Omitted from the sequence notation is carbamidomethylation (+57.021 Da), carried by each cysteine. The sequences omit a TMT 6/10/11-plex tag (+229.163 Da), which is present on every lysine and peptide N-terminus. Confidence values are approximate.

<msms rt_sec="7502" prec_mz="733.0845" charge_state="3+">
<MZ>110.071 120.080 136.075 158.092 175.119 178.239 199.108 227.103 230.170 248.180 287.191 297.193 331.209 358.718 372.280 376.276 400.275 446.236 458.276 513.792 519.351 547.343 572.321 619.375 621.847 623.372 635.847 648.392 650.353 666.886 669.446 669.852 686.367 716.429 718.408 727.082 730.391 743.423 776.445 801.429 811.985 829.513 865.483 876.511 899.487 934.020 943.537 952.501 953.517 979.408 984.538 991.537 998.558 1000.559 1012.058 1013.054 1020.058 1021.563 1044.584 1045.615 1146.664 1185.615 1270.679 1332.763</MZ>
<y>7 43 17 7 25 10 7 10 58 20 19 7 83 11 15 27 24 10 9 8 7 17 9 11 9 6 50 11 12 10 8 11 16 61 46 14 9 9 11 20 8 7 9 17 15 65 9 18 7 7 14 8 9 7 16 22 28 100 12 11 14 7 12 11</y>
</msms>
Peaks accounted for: 175.119 y(1) | 331.209 y(3) | 446.236 y(4) | 1045.615 y(7) | 1146.664 y(8) | 623.372 y(9) 2+ | 1332.763 y(10) | 666.886 y(10) 2+ | 899.487 y(14) 2+ | 287.191 b(1) | 400.275 b(2) | 547.343 b(3) | 718.408 b(5) | 865.483 b(6) | 952.501 b(7) | 811.985 b(11) 2+ | 876.511 b(12) 2+ | 934.020 b(13) 2+ | 1012.058 b(15) 2+ | 158.092 y(1)-NH3 | 953.517 b(14)-H2O 2+ | 372.280 a(2) | 519.351 a(3) | 727.082 p-H2O 3+ | 120.080 imm F | 230.170 tag ion
Shortlist:
1) GIFNGFSVTLKEDGVR	almost certain, 99%
Formula: C94[13C]8H163N23[15N]2O28
Monoisotopic mass: 2196.2308 Da
Precursor error: +0.4 ppm
Intensity explained: 48%
Backbone bonds with an ion: 12 of 15
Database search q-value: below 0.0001
Protein's organism: Felis catus
Order not fixed by the main ion series: N4-G5, L10-K11, G14-V15
Probable co-eluting peptide: RELDSITPEVLPGWK [z=3] - 376.276 y(1) | 619.375 y(3) | 716.429 y(4) | 743.423 b(4) | 829.513 y(5) | 943.537 b(6) | 1044.584 b(7) | 1270.679 b(9)

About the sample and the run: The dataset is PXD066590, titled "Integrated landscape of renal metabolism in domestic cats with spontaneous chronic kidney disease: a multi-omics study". The sample originates from Felis catus. Conditions of this sample: material: kidney medulla. Cleavage enzyme: trypsin. The spectra were recorded on Orbitrap Fusion Lumos.